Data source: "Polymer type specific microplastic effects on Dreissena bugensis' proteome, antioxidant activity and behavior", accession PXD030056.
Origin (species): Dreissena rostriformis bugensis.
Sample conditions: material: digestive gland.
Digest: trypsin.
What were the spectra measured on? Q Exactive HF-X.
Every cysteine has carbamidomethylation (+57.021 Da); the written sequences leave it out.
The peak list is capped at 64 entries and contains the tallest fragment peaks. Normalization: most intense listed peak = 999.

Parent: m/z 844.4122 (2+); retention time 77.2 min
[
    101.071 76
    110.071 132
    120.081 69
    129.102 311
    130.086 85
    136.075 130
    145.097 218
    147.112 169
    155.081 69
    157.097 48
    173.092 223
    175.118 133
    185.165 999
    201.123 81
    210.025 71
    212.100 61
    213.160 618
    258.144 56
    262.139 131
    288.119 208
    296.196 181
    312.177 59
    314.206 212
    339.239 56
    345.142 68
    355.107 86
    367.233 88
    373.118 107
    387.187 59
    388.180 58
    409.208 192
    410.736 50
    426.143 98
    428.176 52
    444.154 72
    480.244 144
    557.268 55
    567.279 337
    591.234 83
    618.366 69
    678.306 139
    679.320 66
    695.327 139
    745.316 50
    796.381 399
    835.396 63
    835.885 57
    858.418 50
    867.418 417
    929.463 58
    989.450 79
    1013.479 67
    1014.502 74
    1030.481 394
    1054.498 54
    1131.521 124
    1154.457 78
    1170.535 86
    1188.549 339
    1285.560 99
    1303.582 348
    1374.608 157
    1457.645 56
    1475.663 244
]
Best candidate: LVTADGTYATQSAFDK
P(correct): 99%
Mods: none; Molecular formula: C74H114N18O27; Calculated mass: 1686.8101 Da; Precursor error: -0.1 ppm; Share of listed intensity explained: 80%; Bond coverage: 14 of 15; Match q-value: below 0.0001; Source protein: Coatomer subunit beta (DPMN_050297, A0A9D4HM55); Protein positions: 557-572; Residues the ladder does not order: L1-V2
Labelled peaks: 147.112 (y1), 262.139 (y2), 409.208 (y3), 480.244 (y4), 567.279 (y5), 695.327 (y6), 796.381 (y7), 867.418 (y8), 1030.481 (y9), 1131.521 (y10), 1188.549 (y11), 1303.582 (y12), 1374.608 (y13), 1475.663 (y14), 213.160 (b2), 314.206 (b3), 129.102 (y1-H2O), 130.086 (y1-NH3), 678.306 (y6-NH3), 557.268 (y10-H2O++), 1170.535 (y11-H2O), 1285.560 (y12-H2O), 1457.645 (y14-H2O), 296.196 (b3-H2O), 367.233 (b4-H2O), 185.165 (a2), 145.097 (internal TA-CO), 155.081 (internal TA-H2O), 173.092 (internal TA), 201.123 (internal VT), 288.119 (internal TAD), 345.142 (internal TADG), 387.187 (internal VTAD), 388.180 (internal ATQS), 101.071 (imm. Q), 120.081 (imm. F), 136.075 (imm. Y)